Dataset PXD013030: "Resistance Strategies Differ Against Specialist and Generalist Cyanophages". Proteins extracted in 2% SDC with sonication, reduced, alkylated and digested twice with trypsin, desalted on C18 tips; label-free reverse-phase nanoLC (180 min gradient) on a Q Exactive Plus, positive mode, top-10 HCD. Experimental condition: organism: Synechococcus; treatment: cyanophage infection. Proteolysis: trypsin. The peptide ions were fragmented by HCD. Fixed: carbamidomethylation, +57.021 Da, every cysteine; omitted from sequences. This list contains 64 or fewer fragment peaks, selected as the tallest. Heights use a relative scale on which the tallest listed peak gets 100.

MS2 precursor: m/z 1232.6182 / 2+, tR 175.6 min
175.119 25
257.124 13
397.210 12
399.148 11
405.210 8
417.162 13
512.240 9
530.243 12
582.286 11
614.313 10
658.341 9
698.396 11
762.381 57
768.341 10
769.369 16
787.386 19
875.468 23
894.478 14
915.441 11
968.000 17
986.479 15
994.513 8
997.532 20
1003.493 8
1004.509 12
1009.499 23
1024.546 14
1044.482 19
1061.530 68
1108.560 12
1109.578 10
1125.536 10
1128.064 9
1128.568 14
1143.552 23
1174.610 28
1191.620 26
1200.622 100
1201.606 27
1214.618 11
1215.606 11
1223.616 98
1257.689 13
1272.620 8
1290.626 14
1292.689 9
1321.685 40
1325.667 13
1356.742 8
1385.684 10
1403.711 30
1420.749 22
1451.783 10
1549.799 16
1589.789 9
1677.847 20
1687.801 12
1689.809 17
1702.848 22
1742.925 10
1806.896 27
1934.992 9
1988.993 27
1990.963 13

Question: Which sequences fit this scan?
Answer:
  ETGEIKEQEVFIGELPLM[Oxidation]TER (confidence 99%)

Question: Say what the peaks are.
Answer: 175.119 [y1], 397.210 [internal GELP], 399.148 [b4-H2O], 405.210 [y3], 417.162 [b4], 512.240 [b5-H2O], 530.243 [b5], 658.341 [b6], 762.381 [y6], 769.369 [b7-H2O], 787.386 [b7], 875.468 [y7], 915.441 [b8], 968.000 [y16^2], 997.532 [y9-CH4SO], 1004.509 [y8], 1024.546 [y17^2], 1044.482 [b9], 1061.530 [y9], 1108.560 [y19-H2O^2], 1125.536 [b10-H2O], 1143.552 [b10], 1174.610 [y10], 1200.622 [prec-CH4SO^2], 1223.616 [prec-H2O^2], 1257.689 [y11-CH4SO], 1272.620 [b11-H2O], 1290.626 [b11], 1321.685 [y11], 1385.684 [b12-H2O], 1403.711 [b12], 1420.749 [y12], 1549.799 [y13], 1677.847 [y14], 1702.848 [b15], 1806.896 [y15], 1934.992 [y16]

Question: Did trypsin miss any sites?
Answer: 1 left uncut: after K6.

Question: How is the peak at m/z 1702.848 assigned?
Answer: m/z 1702.848 represents b15, namely the first 15 residues (ETGEIKEQEVFIGEL), charge 1+.

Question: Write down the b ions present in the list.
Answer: b4, b5, b6, b7, b8, b9, b10, b11, b12 and b15.